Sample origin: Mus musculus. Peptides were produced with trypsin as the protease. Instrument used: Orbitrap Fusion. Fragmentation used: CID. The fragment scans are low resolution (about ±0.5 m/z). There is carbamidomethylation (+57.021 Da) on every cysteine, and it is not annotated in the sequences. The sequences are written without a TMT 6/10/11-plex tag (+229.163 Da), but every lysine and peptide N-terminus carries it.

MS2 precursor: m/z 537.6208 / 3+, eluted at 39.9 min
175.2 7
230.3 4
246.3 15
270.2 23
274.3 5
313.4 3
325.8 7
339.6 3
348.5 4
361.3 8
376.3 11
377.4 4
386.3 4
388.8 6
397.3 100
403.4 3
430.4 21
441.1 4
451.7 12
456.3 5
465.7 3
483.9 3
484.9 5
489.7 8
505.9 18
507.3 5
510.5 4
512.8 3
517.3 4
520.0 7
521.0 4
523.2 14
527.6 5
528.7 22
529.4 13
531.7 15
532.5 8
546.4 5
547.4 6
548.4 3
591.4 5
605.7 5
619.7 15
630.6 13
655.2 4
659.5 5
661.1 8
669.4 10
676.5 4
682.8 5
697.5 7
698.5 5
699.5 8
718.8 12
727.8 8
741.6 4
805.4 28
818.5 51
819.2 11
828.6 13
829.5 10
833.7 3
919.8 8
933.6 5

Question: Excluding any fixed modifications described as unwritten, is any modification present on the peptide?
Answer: No, there is none to report.

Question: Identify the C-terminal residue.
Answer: Arginine [R].

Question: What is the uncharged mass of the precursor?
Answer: It comes to 1609.841 Da, via (m/z − 1.00728) × 3.

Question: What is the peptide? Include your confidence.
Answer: RYEDGMTVGVVR (high)

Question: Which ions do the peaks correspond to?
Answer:
y1: 175.2
y2: 274.3
b1: 386.3
b4 2+: 397.3
y4: 430.4
y5: 529.4
b8 2+: 591.4
b9 2+: 619.7
y6: 630.6
b10 2+: 669.4
b11 2+: 718.8
y8: 818.5
y9: 933.6

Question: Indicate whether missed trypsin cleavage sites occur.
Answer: 1, after R1.